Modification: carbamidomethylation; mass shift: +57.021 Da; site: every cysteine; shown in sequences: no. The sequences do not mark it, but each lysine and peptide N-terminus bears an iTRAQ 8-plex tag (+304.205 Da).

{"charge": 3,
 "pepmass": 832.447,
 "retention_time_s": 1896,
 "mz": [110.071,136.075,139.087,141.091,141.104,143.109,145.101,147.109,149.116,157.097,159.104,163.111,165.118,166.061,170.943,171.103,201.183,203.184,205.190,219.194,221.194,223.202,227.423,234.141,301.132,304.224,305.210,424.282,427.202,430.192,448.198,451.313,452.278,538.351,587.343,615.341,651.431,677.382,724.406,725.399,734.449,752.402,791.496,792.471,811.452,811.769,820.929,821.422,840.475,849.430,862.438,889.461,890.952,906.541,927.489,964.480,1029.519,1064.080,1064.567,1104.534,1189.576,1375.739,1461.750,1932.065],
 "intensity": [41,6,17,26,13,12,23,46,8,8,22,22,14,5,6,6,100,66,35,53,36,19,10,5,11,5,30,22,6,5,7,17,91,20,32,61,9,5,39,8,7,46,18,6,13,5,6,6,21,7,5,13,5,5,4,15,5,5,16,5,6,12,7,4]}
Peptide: FYHPDKEDGM(+15.99)LSK (prob. 99%)
Modified residues: oxidation on M10
Molecular formula: C91[13C]21H175N26[15N]3O32S
Calculated mass: 2494.3294 Da
Share of listed intensity explained: 37%
Backbone bonds with an ion: 9 of 12
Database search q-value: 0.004
Neutral mass: 2494.319 Da
Residues whose order the peaks leave open: P4-D5, K6-D8
Marked peaks: 110.071 [imm. H], 136.075 [imm. Y], 305.210 [whole tag], 424.282 [a1+], 451.313 [y1+], 452.278 [b1+], 538.351 [y2+], 587.343 [a2+], 615.341 [b2+], 651.431 [y3+], 724.406 [a3+], 752.402 [b3+], 820.929 [b8++], 849.430 [b9++], 964.480 [b5+]

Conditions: Species: Capra hircus. The study compares ovarian protein abundance between prepubertal and pubertal goats of an indigenous breed to find proteins linked to puberty onset. Left ovaries from three prepubertal and three pubertal goats were labelled with iTRAQ, pooled and analysed together by LC-MS/MS. Recorded for this sample: strain: Anhui white goat; material: ovary; itraq mix: prepubertal and pubertal ovaries. Proteins were cut into peptides with trypsin. Instrument of acquisition: Q Exactive HF.